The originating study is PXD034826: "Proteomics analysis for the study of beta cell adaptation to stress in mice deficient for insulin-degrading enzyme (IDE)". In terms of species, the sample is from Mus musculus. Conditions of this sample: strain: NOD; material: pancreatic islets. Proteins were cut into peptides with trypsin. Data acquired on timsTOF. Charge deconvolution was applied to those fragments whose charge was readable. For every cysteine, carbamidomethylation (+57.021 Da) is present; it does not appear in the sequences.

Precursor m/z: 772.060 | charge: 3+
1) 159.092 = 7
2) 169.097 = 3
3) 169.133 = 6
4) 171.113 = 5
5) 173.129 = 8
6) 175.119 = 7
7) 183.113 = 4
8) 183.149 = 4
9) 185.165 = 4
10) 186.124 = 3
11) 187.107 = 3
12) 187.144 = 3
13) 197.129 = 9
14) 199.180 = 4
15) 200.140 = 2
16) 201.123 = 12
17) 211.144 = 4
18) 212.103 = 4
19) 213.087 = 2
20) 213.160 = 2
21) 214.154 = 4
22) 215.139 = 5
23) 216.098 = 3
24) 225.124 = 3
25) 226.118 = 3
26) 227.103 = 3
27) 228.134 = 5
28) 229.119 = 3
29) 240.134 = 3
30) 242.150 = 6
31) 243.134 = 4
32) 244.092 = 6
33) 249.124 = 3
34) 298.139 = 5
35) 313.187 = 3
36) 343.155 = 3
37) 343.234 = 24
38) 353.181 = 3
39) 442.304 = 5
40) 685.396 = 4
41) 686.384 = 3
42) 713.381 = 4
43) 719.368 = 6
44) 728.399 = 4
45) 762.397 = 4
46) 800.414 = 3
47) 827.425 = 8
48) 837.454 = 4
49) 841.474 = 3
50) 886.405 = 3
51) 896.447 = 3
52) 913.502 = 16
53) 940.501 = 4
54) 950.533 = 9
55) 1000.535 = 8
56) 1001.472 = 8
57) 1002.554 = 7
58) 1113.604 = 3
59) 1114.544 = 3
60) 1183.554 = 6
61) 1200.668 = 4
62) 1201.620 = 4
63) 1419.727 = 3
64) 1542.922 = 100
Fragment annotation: y3 +PVK 343.234, y4 +V 442.304, y6 +NE 685.396, y8 +DL 913.502, y9 +S 1000.535, y10 +L 1113.604, y11 +S 1200.668, b8 886.405, b10 +DL 1114.544, y15-17(2+) 827.425, b2-18 226.118, b2-17 227.103, b11-18 1183.554
Interpretation: DKLDGN[Deamidated]ELDLSLSDLNEVPVK - medium